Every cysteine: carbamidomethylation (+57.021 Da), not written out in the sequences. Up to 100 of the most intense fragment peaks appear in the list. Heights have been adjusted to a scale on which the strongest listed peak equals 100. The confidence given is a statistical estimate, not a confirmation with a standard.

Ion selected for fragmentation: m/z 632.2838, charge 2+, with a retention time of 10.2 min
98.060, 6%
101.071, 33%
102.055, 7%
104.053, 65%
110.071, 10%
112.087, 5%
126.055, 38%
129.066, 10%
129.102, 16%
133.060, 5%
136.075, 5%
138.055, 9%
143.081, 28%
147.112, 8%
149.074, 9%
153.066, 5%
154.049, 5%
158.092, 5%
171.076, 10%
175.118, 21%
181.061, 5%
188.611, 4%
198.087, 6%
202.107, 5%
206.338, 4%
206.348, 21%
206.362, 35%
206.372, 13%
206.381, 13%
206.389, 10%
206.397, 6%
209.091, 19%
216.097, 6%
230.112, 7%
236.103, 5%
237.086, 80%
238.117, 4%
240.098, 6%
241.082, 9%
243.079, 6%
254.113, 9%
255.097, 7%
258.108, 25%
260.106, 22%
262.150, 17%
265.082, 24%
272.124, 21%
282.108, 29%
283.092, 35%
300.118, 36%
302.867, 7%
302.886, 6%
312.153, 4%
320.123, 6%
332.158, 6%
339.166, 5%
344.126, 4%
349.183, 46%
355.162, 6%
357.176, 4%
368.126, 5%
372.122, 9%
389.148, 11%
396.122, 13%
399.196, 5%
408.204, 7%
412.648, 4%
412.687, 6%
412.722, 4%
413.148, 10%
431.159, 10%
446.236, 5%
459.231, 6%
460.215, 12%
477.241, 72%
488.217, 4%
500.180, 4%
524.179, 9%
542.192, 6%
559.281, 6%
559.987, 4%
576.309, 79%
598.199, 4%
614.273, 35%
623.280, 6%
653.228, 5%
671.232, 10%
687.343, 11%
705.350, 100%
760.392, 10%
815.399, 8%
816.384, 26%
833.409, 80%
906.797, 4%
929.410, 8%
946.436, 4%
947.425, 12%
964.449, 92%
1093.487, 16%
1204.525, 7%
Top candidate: [Acetyl]-QEMQEVQSSR
Probability: 0.65
Observed mass: 1262.553 Da
Fragment ions:
175.118,y1
262.150,y2
349.183,y3
477.241,y4
576.309,y5
705.350,y6
833.409,y7
964.449,y8
1093.487,y9
171.076,b1
300.118,b2
431.159,b3
158.092,y1-NH3
332.158,y3-NH3
459.231,y4-H2O
460.215,y4-NH3
559.281,y5-NH3
687.343,y6-H2O
815.399,y7-H2O
816.384,y7-NH3
408.204,y7-H2O²⁺
946.436,y8-H2O
947.425,y8-NH3
282.108,b2-H2O
283.092,b2-NH3
413.148,b3-H2O
542.192,b4-NH3
671.232,b5-NH3
143.081,a1
272.124,a2
623.280,precursor-H2O²⁺
198.087,internal-QS-H2O
216.097,internal-QS
230.112,internal-QE-CO
240.098,internal-QE-H2O
258.108,internal-QE
260.106,internal-MQ
339.166,internal-QEV-H2O
357.176,internal-QEV
389.148,internal-EMQ
488.217,internal-MQEV
101.071,imm. Q
102.055,imm. E
104.053,imm. M
112.087,imm. R-NH3

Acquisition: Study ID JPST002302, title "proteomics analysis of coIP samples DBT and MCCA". The sample material stems from Mus musculus. Proteolysis was carried out with trypsin. The spectra come from Q Exactive, and fragmentation was by HCD.